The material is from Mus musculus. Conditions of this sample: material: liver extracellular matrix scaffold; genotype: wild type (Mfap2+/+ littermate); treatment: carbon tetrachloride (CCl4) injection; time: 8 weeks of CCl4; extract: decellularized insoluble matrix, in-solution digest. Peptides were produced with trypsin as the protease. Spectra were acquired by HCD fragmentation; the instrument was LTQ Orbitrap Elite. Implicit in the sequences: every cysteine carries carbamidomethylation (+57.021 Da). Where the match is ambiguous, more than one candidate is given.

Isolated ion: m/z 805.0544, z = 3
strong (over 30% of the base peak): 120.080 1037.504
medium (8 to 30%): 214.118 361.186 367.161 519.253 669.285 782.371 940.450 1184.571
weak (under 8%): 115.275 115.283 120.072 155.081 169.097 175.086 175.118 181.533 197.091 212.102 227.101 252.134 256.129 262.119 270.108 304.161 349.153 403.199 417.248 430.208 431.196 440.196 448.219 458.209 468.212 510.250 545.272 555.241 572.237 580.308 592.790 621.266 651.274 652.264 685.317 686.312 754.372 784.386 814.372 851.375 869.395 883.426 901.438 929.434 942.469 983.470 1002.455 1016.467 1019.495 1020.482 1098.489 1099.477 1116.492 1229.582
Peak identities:
175.118  y1
304.161  y2
417.248  y3
580.308  y4
883.426  y6
940.450  y7
1037.504  y8
519.253  y8 2+
1184.571  y9
592.790  y9 2+
983.470  y17 2+
214.118  b2
361.186  b3
448.219  b4
545.272  b5
814.372  b8
1002.455  b10
1116.492  b11
1229.582  b12
1019.495  y8-H2O
1020.482  y8-NH3
510.250  y8-H2O 2+
197.091  b2-NH3
430.208  b4-H2O
431.196  b4-NH3
1098.489  b11-H2O
1099.477  b11-NH3
155.081  int(PG)
252.134  int(PPG)
256.129  int(PGT)
262.119  int(NF)
270.108  int(PGD)
349.153  int(NFS)
367.161  int(PPGD)
403.199  int(FPGT)
468.212  int(PPGDT)
555.241  int(PPGDTS)
621.266  int(PGTW[Oxidation]Y)
120.080  F immonium
Sequence: VNFSPPGDTSNLFPGTW[Oxidation]YLER
Est. probability: 75%
Precursor neutral mass: 2412.141 Da